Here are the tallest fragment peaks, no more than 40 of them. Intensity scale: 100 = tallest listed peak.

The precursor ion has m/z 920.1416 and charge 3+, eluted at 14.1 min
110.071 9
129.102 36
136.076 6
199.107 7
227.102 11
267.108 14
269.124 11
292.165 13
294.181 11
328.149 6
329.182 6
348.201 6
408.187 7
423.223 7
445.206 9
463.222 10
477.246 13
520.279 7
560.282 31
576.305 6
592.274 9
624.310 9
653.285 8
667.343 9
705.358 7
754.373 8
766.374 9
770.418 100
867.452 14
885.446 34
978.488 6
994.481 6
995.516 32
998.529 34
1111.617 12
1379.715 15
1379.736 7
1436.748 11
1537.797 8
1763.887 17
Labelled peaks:
ion	m/z
y_2 +FK	294.181
y_3 +E	423.223
y_4 +H	560.282
y_6 +PI	770.418
y_7 +D	885.446
y_8 +I	998.529
y_9 +L	1111.617
y_12 +PGN	1379.736
y_13 +G	1436.748
y_14 +T	1537.797
y_16 +PE	1763.887
b_2 +YK	292.165
b_4 +LD	520.279
b_5 +F	667.343
b_6 +S	754.373
b_7 +L	867.452
b_8 +Q	995.516
y_1-H2O	129.102
b_8-NH3	978.488
int(PE-CO)	199.107
int(PE)	227.102
int(HE)	267.108
int(PGN)	269.124
int(PET)	328.149
int(SLQ)	329.182
int(PIH)	348.201
int(PIHE)	477.246
int(PIHEF)	624.310
immonium H	110.071
immonium Y	136.076
ID: YKLDFSLQPETGPGNLIDPIHEFK [high, 99%]
Modified residues: none; Molecular formula: C128H192N30O38; Monoisotopic mass: 2757.4014 Da; Cleavages seen: 16 of 23; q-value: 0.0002; Measured neutral mass: 2757.403 Da

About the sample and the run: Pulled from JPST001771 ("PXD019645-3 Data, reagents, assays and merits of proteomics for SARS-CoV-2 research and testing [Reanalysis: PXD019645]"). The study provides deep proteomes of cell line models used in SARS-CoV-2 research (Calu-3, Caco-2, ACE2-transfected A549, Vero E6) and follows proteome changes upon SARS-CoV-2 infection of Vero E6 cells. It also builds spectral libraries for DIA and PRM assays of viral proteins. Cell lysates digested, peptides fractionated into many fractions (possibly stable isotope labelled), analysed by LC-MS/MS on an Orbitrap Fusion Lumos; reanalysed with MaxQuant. Digestion protease: trypsin. The measurements were made on Orbitrap Fusion Lumos.